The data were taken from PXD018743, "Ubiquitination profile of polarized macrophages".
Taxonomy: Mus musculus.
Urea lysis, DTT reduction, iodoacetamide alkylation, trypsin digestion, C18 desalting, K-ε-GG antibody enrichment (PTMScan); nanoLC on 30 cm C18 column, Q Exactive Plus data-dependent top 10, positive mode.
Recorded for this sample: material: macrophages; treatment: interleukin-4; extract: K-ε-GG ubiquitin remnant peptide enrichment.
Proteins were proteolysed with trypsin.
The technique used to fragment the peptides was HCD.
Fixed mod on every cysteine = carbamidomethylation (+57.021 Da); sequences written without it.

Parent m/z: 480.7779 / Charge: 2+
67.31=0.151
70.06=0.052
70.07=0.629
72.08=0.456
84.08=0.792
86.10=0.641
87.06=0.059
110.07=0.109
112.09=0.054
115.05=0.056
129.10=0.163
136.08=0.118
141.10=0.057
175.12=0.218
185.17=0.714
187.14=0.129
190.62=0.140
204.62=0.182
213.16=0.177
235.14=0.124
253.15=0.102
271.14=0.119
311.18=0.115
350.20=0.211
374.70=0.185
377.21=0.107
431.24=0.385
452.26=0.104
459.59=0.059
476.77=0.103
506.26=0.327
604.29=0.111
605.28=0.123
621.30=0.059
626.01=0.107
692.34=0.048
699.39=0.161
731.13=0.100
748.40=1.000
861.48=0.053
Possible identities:
- VIK(gg)ETTR | confident
Mods: a diglycine remnant of ubiquitin on K3
Formula: C40H73N13O14
Theoretical neutral mass: 959.5400 Da
Intensity explained: 50%
Bonds covered: 5 of 6
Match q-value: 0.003
Protein match: Mitochondrial carrier homolog 2 (Mtch2, Q791V5)
Position in protein: 120-126
Precursor neutral mass: 959.541 Da
Order taken from the database: none
Ion assignments:
72.08  immonium V
86.10  immonium L/I
112.09  immonium R-NH3
175.12  y1
185.17  a2
213.16  b2
374.70  y5++
377.21  y3
431.24  y6++
506.26  y4
748.40  y5
861.48  y6